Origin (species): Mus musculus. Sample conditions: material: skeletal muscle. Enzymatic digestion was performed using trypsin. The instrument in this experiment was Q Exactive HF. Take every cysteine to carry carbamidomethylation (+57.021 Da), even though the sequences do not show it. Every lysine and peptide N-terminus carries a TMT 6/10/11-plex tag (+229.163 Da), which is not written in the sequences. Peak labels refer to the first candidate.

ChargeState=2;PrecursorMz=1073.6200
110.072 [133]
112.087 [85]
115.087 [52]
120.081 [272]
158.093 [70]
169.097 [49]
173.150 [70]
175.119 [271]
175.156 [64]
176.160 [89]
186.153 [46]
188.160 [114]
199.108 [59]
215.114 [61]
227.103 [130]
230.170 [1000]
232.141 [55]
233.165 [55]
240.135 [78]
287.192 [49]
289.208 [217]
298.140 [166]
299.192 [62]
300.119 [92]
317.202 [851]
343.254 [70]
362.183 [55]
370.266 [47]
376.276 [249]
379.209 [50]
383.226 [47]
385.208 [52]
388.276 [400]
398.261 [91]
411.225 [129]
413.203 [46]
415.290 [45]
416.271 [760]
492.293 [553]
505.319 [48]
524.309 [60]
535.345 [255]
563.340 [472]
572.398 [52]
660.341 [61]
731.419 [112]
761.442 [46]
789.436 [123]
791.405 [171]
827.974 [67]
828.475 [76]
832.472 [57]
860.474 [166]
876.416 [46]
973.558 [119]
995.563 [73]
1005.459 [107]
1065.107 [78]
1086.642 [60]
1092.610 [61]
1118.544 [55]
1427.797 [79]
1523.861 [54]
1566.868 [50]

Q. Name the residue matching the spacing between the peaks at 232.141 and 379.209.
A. The match is phenylalanine (F): gap 147.068, residue mass 147.068.

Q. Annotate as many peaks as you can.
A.
y1: 175.119
y2: 232.141
y3: 379.209
y4: 492.293
y7: 791.405
b1: 317.202
b2: 416.271
b3: 563.340
b5: 789.436
b6: 860.474
b7: 973.558
b8: 1086.642
b13^2: 827.974
y1-NH3: 158.093
y2-NH3: 215.114
y3-NH3: 362.183
y14-NH3: 1566.868
b2-H2O: 398.261
a1: 289.208
a2: 388.276
a3: 535.345
a5: 761.442
a6: 832.472
p-NH3^2: 1065.107
int(PE-CO): 199.108
int(PE): 227.103
int(PEA): 298.140
int(PSD): 300.119
int(PEAI): 411.225
int(PSDI): 413.203
int(PEAII): 524.309
immonium R-NH3: 112.087
immonium F: 120.081
intact tag: 230.170
b13^2 iso1: 828.475

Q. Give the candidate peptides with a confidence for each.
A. SVFPEAIIIRPSDIFGR [99%]

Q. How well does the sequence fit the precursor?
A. Computed m/z 1073.6147, giving +4.9 ppm error.